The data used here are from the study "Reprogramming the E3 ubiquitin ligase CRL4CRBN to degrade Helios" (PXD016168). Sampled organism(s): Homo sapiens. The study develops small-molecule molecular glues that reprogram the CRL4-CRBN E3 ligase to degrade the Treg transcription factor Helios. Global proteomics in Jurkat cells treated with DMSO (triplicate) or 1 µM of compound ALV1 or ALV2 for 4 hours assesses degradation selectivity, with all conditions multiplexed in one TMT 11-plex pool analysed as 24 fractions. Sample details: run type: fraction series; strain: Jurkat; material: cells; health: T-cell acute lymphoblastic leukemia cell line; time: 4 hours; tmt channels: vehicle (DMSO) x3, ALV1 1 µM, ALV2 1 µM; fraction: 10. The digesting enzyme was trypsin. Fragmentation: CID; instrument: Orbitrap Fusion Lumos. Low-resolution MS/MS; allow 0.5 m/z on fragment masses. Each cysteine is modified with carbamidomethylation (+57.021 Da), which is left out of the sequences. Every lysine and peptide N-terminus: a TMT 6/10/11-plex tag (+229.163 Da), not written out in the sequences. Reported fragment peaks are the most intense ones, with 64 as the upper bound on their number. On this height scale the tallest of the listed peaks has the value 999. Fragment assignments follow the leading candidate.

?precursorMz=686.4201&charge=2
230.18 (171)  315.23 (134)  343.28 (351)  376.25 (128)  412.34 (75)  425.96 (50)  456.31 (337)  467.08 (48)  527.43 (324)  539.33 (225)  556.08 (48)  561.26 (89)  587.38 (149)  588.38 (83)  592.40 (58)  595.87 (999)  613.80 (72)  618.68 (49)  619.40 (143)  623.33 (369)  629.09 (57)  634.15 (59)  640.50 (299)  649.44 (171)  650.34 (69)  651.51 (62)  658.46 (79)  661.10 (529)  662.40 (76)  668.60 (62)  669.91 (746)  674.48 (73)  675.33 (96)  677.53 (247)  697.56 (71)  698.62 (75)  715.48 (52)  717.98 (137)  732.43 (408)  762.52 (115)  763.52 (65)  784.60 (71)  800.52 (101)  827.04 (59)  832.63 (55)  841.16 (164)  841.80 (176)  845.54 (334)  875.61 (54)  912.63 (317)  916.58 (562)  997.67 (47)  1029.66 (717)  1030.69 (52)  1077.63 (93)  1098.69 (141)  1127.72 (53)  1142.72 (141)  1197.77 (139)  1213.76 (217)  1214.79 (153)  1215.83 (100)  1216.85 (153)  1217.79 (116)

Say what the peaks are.
588.38  y5
675.33  y6
732.43  y7
845.54  y8
916.58  y9
1029.66  y10
343.28  b1
456.31  b2
527.43  b3
640.50  b4
697.56  b5
784.60  b6
912.63  b8
1098.69  b9
1197.77  b10
658.46  y6-17
715.48  y7-17
315.23  a1
677.53  parent-18^2+
1030.69  y10 isotope

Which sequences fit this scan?
LLALGSGAWVR (confidence 0.99)

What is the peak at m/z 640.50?
You are looking at b4 at m/z 640.50, which corresponds to the first 4 residues (LLAL), charge 1+.

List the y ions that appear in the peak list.
y5, y6, y7, y8, y9 and y10.

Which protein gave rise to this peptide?
Peroxisomal ATPase PEX6 (PEX6, Q13608), residues 83 to 93.